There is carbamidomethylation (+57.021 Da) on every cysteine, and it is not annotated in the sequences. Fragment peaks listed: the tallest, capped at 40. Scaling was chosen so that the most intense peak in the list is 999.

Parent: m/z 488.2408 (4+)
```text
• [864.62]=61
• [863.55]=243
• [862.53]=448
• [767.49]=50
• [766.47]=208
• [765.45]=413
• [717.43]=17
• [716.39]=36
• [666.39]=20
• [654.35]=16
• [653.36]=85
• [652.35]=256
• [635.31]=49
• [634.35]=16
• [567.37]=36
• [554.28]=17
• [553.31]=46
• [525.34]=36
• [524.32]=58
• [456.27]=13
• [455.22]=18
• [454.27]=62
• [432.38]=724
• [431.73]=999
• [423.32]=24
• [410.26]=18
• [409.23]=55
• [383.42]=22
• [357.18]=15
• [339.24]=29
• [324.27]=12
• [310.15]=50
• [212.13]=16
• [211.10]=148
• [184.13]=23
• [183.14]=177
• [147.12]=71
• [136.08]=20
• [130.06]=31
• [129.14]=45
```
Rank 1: EFSGEPESLEVLIPEM(ox)K, tentative
Neutral mass: 1948.934 Da
Matched peaks:
```text
• [864.62]=61 [n/a]
• [863.55]=243 [n/a]
• [862.53]=448 [n/a]
• [767.49]=50 [n/a]
• [766.47]=208 [n/a]
• [765.45]=413 [y13(2+)]
• [717.43]=17 [n/a]
• [716.39]=36 [n/a]
• [666.39]=20 [n/a]
• [654.35]=16 [n/a]
• [653.36]=85 [n/a]
• [652.35]=256 [y11(2+)]
• [635.31]=49 [n/a]
• [634.35]=16 [n/a]
• [567.37]=36 [n/a]
• [554.28]=17 [n/a]
• [553.31]=46 [b10(2+)]
• [525.34]=36 [n/a]
• [524.32]=58 [n/a]
• [456.27]=13 [n/a]
• [455.22]=18 [n/a]
• [454.27]=62 [n/a]
• [432.38]=724 [n/a]
• [431.73]=999 [b8(2+)]
• [423.32]=24 [n/a]
• [410.26]=18 [n/a]
• [409.23]=55 [n/a]
• [383.42]=22 [n/a]
• [357.18]=15 [n/a]
• [339.24]=29 [n/a]
• [324.27]=12 [n/a]
• [310.15]=50 [n/a]
• [212.13]=16 [n/a]
• [211.10]=148 [b4(2+)]
• [184.13]=23 [n/a]
• [183.14]=177 [n/a]
• [147.12]=71 [y1]
• [136.08]=20 [n/a]
• [130.06]=31 [n/a]
• [129.14]=45 [y1-18]
```

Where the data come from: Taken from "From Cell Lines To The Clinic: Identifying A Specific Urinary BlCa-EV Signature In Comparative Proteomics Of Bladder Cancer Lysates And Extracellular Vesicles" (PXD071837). Organism(s): Homo sapiens. Digestion was done with trypsin. Spectra were recorded on Orbitrap Eclipse using HCD fragmentation. The fragment scans are low resolution (about ±0.5 m/z).